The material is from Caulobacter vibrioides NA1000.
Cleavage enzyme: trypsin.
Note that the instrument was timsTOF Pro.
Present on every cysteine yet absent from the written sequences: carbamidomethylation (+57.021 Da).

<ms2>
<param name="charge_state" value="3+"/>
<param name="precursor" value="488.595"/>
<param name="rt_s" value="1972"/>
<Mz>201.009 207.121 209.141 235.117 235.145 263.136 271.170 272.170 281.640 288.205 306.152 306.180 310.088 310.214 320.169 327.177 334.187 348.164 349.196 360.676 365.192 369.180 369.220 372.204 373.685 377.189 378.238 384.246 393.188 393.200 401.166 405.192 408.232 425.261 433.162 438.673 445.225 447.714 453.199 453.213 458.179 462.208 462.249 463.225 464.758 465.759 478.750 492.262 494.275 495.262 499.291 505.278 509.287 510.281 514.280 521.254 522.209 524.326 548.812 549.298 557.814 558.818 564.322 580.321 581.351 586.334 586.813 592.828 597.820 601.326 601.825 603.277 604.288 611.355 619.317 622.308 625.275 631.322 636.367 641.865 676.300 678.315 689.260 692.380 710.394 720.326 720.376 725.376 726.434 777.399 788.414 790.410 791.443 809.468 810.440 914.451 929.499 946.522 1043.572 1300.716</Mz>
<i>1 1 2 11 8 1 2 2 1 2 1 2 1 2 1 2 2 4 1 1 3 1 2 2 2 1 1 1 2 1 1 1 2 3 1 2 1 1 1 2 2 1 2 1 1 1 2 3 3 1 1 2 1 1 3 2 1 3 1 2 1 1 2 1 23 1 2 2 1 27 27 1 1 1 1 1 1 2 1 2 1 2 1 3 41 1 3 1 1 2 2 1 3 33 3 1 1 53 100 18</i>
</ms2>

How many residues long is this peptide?
It has 13 residues.

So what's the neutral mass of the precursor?
By the relation M = (m/z − 1.00728) × 3, M is 1462.763 Da.

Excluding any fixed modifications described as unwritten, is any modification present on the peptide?
Negative.

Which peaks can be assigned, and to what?
288.205 is y2 +LR; 425.261 is y3 +H; 524.326 is y4 +V; 581.351 is y5 +G; 710.394 is y6 +E; 809.468 is y7 +V; 946.522 is y8 +H; 1043.572 is y9 +P; 557.814 is y10++ +A; 601.326 is y11++ +S; 1300.716 is y12 +V; 263.136 is b2 +YV; 408.232 is y3-NH3; 564.322 is y5-NH3; 692.380 is y6-H2O; 791.443 is y7-H2O; 929.499 is y8-NH3; 464.758 is y8-H2O++; 548.812 is y10-H2O++; 549.298 is y10-NH3++; 641.865 is y12-H2O++; 235.145 is a2; 235.117 is internal PH; 334.187 is internal PHV; 393.188 is internal SAPH; 619.317 is internal PHVEGV; 601.825 is y11++ M+1

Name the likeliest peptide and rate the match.
YVSAPHVEGVHLR
Assignment confidence: high, 99%

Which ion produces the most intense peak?
It is y9 at m/z 1043.572: the last 9 residues (PHVEGVHLR), charge 1+.

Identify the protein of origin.
NAD-specific glutamate dehydrogenase GdhZ (gdhZ, A0A0H3C571), residues 783 to 795.

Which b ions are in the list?
b2.

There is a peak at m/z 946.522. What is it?
At m/z 946.522: y8, corresponding to the last 8 residues (HVEGVHLR), charge 1+.